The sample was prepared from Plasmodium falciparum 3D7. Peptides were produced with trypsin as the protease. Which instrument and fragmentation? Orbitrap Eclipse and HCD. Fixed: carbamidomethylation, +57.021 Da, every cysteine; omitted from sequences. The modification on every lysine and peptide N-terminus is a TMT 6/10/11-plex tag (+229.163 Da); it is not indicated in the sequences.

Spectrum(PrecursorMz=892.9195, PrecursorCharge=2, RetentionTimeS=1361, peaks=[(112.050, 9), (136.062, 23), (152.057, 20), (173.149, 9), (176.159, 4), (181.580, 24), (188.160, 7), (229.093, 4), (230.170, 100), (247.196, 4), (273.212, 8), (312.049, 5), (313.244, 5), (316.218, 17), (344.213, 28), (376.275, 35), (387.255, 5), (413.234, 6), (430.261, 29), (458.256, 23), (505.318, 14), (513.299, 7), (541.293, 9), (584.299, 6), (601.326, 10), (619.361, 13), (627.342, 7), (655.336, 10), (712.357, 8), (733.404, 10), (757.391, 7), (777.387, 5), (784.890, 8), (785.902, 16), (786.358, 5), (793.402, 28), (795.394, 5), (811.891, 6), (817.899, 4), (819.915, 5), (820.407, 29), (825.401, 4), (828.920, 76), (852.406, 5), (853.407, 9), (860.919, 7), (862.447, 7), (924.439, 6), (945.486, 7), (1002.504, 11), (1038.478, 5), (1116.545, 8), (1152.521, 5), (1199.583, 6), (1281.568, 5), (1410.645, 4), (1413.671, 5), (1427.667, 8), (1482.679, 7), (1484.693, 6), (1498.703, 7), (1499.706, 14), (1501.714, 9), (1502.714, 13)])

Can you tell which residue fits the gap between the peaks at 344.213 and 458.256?
Difference 114.043, in line with asparagine (N) (residue mass 114.043).

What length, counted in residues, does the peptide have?
Residues: 11.

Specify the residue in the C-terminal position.
K, lysine.

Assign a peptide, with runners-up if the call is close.
NNM[Oxidation]NGM[Oxidation]ENNEK (0.99)

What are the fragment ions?
376.275 (y1+); 505.318 (y2+); 619.361 (y3+); 733.404 (y4+); 862.447 (y5+); 344.213 (b1+); 458.256 (b2+); 945.486 (y6-CH4SO+); 1002.504 (y7-CH4SO+); 1116.545 (y8-CH4SO+); 541.293 (b3-CH4SO+); 655.336 (b4-CH4SO+); 712.357 (b5-CH4SO+); 316.218 (a1+); 430.261 (a2+); 860.919 (parent-CH4SO++); 230.170 (intact tag)

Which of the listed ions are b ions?
b1 and b2.